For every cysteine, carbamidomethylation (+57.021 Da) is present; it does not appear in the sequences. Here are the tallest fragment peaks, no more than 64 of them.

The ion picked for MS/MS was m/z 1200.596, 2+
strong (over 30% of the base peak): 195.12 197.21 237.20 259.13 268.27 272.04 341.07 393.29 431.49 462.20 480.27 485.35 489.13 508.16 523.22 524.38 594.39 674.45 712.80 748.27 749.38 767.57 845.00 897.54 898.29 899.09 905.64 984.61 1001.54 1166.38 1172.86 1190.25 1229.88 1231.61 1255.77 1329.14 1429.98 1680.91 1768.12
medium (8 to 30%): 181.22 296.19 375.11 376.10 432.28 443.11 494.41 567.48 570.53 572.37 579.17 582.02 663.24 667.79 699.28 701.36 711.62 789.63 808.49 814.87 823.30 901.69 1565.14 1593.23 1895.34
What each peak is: y5 at 572.37, y9 at 984.61, y11 +MN at 1229.88, y12 +V at 1329.14, y13 +T at 1429.98, y14 +Y at 1593.23, y17 +QSS at 1895.34, b3 +YTQ at 393.29, b7 at 808.49, b3-NH3 at 376.10, a2 at 237.20
Assignment: YTQLQSSYTVMNLSIVNGEPR (90%)
PTMs: none
Chemical formula: C104H166N28O35S
Monoisotopic mass: 2399.1791 Da
Backbone bonds with an ion: 8 of 20
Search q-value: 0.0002
From protein: DNA gyrase subunit A (gyrA, Q9RT53)
Measured neutral mass: 2399.177 Da
Order not shown by the fragments: Y1-Q3, Q5-S7, M11-N12, L13-V16, N17-R21

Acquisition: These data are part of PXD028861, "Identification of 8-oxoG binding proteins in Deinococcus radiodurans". The sample analysed here came from Deinococcus radiodurans R1 = ATCC 13939 = DSM 20539. Conditions of this sample: strain: R1 (ATCC 13939); material: whole-cell lysate; genotype: wild type; treatment: 8-oxoG-modified RNA bait; medium: TGY; time: harvested at OD600 0.8; extract: RNA affinity pull-down eluate. Peptides were generated by digestion with trypsin. Fragmentation method: HCD. Fragment masses are of low resolution, good to about 0.5 m/z.